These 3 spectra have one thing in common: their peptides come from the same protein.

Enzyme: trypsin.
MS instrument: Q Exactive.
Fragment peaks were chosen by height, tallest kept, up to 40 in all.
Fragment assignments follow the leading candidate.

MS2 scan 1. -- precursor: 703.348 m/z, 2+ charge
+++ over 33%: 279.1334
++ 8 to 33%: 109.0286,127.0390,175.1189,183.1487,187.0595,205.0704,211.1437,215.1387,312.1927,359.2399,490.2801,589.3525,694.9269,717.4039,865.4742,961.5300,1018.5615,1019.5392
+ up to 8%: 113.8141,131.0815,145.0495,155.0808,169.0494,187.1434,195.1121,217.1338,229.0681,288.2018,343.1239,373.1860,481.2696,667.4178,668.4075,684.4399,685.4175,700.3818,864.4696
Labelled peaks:
175.1189  y1 +R
288.2018  y2 +L
359.2399  y3 +A
490.2801  y4 +M
589.3525  y5 +V
717.4039  y6 +Q
864.4696  y7 +F
961.5300  y8 +P
481.2696  y8++
1018.5615  y9 +G
700.3818  y6-NH3
131.0815  a2
373.1860  int(PFQ)
Top candidate: ASDNGPFQVMALR [secure, 99%]

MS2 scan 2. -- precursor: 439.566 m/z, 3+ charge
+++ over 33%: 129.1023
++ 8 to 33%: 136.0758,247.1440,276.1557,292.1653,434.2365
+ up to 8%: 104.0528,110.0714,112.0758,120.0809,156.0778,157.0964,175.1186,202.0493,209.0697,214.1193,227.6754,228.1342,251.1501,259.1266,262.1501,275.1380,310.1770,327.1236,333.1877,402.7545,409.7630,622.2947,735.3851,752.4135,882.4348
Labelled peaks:
175.1186  y1 +R
262.1501  y2 +S
333.1877  y3 +A
434.2365  y4 +T
622.2947  y6 +GM
735.3851  y7 +L
882.4348  y8 +F
752.4135  b7
157.0964  a2
104.0528  imm M
110.0714  imm H
120.0809  imm F
Top candidate: SPIHFLGMTASR [secure, 99%]

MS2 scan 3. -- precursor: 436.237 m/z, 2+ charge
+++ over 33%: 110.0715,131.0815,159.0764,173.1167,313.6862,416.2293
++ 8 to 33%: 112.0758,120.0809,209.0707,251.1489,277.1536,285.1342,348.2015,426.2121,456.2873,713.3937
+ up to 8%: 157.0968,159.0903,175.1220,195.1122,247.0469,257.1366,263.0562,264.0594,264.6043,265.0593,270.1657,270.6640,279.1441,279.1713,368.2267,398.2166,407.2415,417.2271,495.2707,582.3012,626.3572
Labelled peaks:
279.1713  y2 +FL
416.2293  y3 +H
626.3572  y5 +PI
313.6862  y5++
713.3937  y6 +S
159.0764  b2 +SA
398.2166  y3-H2O
348.2015  y6-H2O++
131.0815  a2
251.1489  int(IH)
285.1342  int(HF)
495.2707  int(PIHF)
110.0715  imm H
120.0809  imm F
Top candidate: SASPIHFL [probable, 90%]

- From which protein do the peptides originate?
  IgE-binding protein (AFUA_6G00430, Q4W8Z7, Aspergillus fumigatus).

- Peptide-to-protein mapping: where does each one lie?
  ASDNGPFQVMALR (24-36), SASPIHFL (37-44), SPIHFLGMTASR (39-50).

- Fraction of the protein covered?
  14% of the protein: 27 of 200 residues.